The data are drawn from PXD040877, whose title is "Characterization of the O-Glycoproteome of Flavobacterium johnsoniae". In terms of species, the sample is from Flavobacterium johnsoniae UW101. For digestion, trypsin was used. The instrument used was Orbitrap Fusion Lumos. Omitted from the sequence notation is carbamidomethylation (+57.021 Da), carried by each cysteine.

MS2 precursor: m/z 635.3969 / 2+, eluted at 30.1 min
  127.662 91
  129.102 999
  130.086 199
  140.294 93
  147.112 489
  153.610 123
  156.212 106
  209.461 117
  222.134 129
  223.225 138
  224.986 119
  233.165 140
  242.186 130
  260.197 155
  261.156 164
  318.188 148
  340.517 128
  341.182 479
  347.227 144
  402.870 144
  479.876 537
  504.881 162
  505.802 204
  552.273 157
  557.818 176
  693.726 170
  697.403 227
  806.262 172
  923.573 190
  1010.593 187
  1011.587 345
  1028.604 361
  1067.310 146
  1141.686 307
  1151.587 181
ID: KIQQQALLSLK
Certainty: near certain, 99%
Elemental formula: C57H104N16O16 | Theoretical neutral mass: 1268.7816 Da | Precursor mass error: -1.9 ppm | Share of listed intensity explained: 51% | Bonds covered: 6 of 10 | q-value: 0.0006 | Measured neutral mass: 1268.779 Da
Assignments:
  127.662 91 ?
  129.102 999 y1-H2O+
  130.086 199 y1-NH3+
  140.294 93 ?
  147.112 489 y1+
  153.610 123 ?
  156.212 106 ?
  209.461 117 ?
  222.134 129 ?
  223.225 138 ?
  224.986 119 ?
  233.165 140 ?
  242.186 130 b2+
  260.197 155 y2+
  261.156 164 ?
  318.188 148 ?
  340.517 128 ?
  341.182 479 ?
  347.227 144 y3+
  402.870 144 ?
  479.876 537 ?
  504.881 162 ?
  505.802 204 b9++
  552.273 157 ?
  557.818 176 ?
  693.726 170 ?
  697.403 227 b6+
  806.262 172 ?
  923.573 190 b8+
  1010.593 187 b9+
  1011.587 345 y9-NH3+
  1028.604 361 y9+
  1067.310 146 ?
  1141.686 307 y10+
  1151.587 181 ?